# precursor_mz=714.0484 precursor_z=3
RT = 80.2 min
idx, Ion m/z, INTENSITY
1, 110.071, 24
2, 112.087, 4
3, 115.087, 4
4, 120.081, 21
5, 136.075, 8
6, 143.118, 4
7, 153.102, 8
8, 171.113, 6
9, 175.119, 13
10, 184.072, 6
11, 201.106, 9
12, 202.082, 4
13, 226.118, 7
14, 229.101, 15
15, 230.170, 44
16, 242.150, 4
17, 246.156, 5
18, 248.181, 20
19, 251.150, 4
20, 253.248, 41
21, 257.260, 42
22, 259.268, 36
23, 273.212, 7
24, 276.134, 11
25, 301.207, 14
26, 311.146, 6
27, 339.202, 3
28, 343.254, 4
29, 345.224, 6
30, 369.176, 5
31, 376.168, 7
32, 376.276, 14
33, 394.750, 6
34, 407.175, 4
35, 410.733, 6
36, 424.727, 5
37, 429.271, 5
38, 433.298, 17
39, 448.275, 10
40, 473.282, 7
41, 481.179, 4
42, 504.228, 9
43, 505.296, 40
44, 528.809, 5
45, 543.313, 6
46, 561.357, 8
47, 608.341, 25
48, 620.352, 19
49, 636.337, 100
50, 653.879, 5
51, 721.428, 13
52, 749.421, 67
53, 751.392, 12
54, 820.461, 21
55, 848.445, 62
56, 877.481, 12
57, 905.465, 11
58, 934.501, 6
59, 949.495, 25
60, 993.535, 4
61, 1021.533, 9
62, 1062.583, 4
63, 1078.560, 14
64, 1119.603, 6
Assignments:
112.087	imm. R-NH3
120.081	imm. F
143.118	internal GI-CO
171.113	internal GI
175.119	y1
184.072	internal GGS-H2O
201.106	internal PM-CO
202.082	internal GGS
229.101	internal PM
230.170	cleaved tag
242.150	internal LAG
246.156	y2
273.212	a1
276.134	internal FQ
301.207	b1
345.224	y3
376.168	internal PMF
407.175	internal MFQ
424.727	y7²⁺
448.275	b2
473.282	y4
504.228	internal PMFQ
505.296	b3
608.341	a4
620.352	y5
636.337	b4
721.428	a5
749.421	b5
751.392	y6
820.461	b6
848.445	y7
877.481	b7
934.501	b8
949.495	y8
993.535	a9
1021.533	b9
1062.583	y9
1078.560	b10
1119.603	y10
Assignment: (+229.16)-AFGMLAGGSGITPMFQVAR (secure, 99%)
Formula: C93[13C]4H155N24[15N]O25S2; Calculated mass: 2139.1172 Da; Mass error: +2.9 ppm; Bonds covered: 18 of 18; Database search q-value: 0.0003; Species: Pisum sativum; Measured neutral mass: 2139.123 Da

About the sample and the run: The sample analysed here came from Lathyrus oleraceus subsp. oleraceus. Digestion enzyme: trypsin. Measured on Q Exactive.